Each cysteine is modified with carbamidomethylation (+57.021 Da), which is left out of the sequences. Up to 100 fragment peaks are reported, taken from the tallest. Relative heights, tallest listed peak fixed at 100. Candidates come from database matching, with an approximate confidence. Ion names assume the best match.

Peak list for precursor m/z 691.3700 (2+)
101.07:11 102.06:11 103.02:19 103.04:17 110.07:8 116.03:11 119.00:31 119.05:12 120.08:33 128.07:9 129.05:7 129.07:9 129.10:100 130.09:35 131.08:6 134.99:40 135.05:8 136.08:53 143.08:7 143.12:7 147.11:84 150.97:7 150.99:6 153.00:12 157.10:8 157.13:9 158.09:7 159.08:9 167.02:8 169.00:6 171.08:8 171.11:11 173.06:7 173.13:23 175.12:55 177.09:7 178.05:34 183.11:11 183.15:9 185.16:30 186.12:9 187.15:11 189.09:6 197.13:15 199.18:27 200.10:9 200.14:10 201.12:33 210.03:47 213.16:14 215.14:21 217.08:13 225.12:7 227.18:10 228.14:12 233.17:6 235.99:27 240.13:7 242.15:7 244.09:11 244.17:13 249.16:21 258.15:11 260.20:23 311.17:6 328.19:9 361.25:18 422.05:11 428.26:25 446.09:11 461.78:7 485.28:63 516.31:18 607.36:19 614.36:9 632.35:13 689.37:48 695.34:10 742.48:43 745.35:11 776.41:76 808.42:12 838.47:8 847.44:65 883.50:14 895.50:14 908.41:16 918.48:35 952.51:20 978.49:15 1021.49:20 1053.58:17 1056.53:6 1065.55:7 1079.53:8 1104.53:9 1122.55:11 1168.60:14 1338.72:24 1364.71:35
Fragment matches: none
Suggested sequence: unassigned
Observed mass: 1380.725 Da

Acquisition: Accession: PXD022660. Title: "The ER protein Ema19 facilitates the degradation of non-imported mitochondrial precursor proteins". Organisms in this study: Chlamydomonas reinhardtii and Saccharomyces cerevisiae. Cleavage enzyme: trypsin. Which instrument? Q Exactive HF. Peaks come from MaxQuant's processed lists, in which most multiply charged fragments are given as 1+.